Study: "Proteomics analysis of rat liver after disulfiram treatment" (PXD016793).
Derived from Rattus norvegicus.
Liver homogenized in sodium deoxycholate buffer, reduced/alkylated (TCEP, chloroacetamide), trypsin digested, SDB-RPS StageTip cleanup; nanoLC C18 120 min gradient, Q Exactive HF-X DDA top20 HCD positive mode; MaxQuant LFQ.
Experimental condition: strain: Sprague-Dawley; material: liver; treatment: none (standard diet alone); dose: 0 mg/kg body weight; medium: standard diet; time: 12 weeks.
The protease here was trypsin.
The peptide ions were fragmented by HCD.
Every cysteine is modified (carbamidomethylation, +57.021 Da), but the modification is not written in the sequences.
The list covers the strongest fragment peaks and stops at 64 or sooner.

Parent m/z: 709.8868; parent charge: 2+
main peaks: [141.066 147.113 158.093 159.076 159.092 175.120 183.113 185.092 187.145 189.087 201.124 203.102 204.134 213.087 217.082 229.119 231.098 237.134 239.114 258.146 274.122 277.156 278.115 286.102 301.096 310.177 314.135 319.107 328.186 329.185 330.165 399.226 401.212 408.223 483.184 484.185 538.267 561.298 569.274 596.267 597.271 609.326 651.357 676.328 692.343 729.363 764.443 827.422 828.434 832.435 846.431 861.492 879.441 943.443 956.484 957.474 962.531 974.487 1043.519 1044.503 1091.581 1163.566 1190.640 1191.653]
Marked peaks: y1-NH3 (158.093), y1 (175.120), a2 (201.124), b2 (229.119), b3-H2O (310.177), b3 (328.186), internal-VET (330.165), y3 (401.212), y4 (538.267), y5 (651.357), y6 (764.443), y7 (861.492), y8 (962.531), y9 (1091.581), y10 (1190.640), y10 iso1 (1191.653)
Call: EVVETPLLHPER (99%)
Chemical formula: C63H103N17O20
Theoretical neutral mass: 1417.7565 Da
Mass error: +1.8 ppm
Intensity explained: 38%
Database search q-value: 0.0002
From protein: 26S proteasome regulatory subunit 7 (Psmc2, Q63347)
Position in protein: 189-200
Species: Rattus norvegicus
Neutral mass: 1417.759 Da
Further peaks fit a co-eluting peptide: ETTIQGLDGLSER, charge 2, m/z 709.86; its peaks: b2 (231.098), y5 (561.298), y6 (676.328), y8 (846.431), y9 (974.487)